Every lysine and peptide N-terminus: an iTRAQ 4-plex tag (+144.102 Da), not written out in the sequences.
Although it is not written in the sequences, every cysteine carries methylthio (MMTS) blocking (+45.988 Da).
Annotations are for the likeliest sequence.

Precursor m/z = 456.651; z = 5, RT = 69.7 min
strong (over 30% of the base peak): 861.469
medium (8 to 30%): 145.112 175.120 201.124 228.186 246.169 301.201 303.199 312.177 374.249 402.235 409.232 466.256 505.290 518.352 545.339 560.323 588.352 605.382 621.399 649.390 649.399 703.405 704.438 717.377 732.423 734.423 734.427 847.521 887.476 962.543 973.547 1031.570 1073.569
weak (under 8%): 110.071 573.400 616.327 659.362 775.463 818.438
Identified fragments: 175.120 (y1), 605.382 (y4), 303.199 (y4^2), 734.427 (y5), 847.521 (y6), 962.543 (y7), 518.352 (b2), 649.399 (b3), 861.469 (b5), 659.362 (b9^2), 588.352 (y4-NH3), 1073.569 (y8-NH3), 621.399 (a3), 560.323 (internal ESAK), 616.327 (internal KMPD)
Best candidate: TKMPDLNTQDIESAKR - 0.99
Modifications: only the fixed ones
Elemental formula: C88[13C]9H167N26[15N]3O31S
Explained intensity: 42%
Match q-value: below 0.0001
Neutral mass: 2278.219 Da

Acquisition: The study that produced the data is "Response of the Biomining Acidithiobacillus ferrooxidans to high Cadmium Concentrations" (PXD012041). This one is from Acidithiobacillus ferrooxidans ATCC 53993. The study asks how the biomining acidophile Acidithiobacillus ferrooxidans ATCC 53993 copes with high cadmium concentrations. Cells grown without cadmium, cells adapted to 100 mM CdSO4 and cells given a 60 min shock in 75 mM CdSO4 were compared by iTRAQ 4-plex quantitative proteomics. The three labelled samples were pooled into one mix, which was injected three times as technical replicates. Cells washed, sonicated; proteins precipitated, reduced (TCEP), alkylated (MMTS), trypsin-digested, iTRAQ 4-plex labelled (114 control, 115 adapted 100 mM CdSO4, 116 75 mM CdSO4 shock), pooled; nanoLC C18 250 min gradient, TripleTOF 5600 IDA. Conditions of this sample: strain: ATCC 53993; material: cells; itraq mix: control (114), adapted to 100 mM CdSO4 (115), 60 min shock in 75 mM CdSO4 (116). The proteins underwent trypsin digestion. The instrument was TripleTOF 5600.